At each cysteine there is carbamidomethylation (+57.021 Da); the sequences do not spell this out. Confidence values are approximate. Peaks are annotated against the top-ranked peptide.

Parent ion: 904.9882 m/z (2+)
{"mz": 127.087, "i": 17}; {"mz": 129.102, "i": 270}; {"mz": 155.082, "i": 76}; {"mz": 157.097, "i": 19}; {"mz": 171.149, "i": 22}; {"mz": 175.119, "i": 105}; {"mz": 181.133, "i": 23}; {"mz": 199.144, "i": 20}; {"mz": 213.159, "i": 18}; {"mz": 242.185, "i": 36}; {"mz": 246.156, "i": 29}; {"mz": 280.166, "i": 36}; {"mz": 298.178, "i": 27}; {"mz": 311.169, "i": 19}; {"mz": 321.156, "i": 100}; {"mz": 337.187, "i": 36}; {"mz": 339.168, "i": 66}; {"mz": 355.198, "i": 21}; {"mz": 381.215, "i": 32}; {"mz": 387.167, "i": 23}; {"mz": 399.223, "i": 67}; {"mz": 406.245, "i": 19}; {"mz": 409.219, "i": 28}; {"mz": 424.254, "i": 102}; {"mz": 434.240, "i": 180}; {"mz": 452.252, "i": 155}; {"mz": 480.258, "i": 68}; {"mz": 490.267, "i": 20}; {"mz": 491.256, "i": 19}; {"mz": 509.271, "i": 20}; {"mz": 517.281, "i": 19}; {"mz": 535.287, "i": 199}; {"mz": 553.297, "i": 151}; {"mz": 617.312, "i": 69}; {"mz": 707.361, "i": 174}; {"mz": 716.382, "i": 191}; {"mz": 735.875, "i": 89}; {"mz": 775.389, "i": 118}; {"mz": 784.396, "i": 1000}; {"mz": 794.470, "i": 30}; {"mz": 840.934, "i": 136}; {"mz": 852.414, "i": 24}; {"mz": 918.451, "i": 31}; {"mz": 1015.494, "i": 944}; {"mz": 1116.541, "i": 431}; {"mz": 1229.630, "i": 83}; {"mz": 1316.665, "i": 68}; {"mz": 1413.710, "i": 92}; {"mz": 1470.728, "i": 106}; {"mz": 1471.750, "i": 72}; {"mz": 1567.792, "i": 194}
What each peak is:
* 175.119 = y1
* 246.156 = y2
* 409.219 = y3
* 480.258 = y4
* 617.312 = y5
* 716.382 = y6
* 918.451 = y8
* 1015.494 = y9
* 1116.541 = y10
* 1229.630 = y11
* 1316.665 = y12
* 1413.710 = y13
* 707.361 = y13++
* 1470.728 = y14
* 735.875 = y14++
* 1567.792 = y15
* 784.396 = y15++
* 840.934 = y16++
* 242.185 = b2
* 794.470 = b8
* 775.389 = y15-H2O++
* 127.087 = internal-PG-CO
* 155.082 = internal-PG
* 280.166 = internal-PSL-H2O
* 298.178 = internal-PSL
* 339.168 = internal-PGPS
* 355.198 = internal-GPSL
* 399.223 = internal-PSLT
* 452.252 = internal-PGPSL
* 553.297 = internal-PGPSLT
ID: KLPGPSLTPSDVHAYAR (confident)
PTMs: none | Elemental formula: C81H129N23O24 | Calculated mass: 1807.9581 Da | Cleavages seen: 15 of 16 | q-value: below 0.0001 | Taxon: Myxococcus xanthus | Stretches of unproven order: S10-D11

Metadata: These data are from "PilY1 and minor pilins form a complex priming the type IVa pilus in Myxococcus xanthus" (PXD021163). Organism: Myxococcus xanthus DK 1622. The sample: strain: DK1622 derivative. Peptides were generated by digestion with trypsin. Acquired on Q Exactive.